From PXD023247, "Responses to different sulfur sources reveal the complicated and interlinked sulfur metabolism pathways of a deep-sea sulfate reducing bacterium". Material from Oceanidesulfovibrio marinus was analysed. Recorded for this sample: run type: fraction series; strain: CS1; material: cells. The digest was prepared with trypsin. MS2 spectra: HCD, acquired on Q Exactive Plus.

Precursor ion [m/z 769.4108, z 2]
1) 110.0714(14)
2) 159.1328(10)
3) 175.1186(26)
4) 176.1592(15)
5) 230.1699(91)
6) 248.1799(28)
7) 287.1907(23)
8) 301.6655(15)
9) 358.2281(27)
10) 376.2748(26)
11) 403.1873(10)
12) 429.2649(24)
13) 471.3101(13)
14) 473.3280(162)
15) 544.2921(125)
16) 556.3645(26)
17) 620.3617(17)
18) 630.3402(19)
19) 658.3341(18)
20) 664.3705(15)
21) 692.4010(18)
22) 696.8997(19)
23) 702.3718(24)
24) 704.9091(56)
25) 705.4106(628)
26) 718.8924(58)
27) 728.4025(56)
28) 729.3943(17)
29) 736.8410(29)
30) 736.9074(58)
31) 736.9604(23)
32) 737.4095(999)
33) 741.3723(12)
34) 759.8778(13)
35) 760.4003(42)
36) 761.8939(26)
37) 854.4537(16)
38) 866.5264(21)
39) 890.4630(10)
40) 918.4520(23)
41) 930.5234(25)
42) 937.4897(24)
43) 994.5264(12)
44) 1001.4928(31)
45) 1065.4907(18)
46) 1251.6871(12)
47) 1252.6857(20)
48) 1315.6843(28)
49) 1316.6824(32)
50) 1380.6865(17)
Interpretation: [TMT6plex]-GAADNM[Oxidation]LM[Oxidation]PK[TMT6plex], 0.99
Modified residues: a TMT 6/10/11-plex tag on the N-terminus, oxidation on M6, oxidation on M8 and a TMT 6/10/11-plex tag on K10
Theoretical neutral mass: 1536.8046 Da
Explained intensity: 57%
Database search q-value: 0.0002
Annotated peaks:
| m/z | ion |
|---|---|
| 376.2748 | y1 |
| 473.3280 | y2 |
| 620.3617 | y3 |
| 994.5264 | y6 |
| 287.1907 | b1 |
| 358.2281 | b2 |
| 429.2649 | b3 |
| 544.2921 | b4 |
| 658.3341 | b5 |
| 918.4520 | b7 |
| 1065.4907 | b8 |
| 556.3645 | y3-CH4SO |
| 930.5234 | y6-CH4SO |
| 741.3723 | b6-CH4SO |
| 854.4537 | b7-CH4SO |
| 1001.4928 | b8-CH4SO |
| 630.3402 | a5 |
| 890.4630 | a7 |
| 737.4095 | parent-CH4SO 2+ |
| 760.4003 | parent-H2O 2+ |
| 230.1699 | cleaved tag |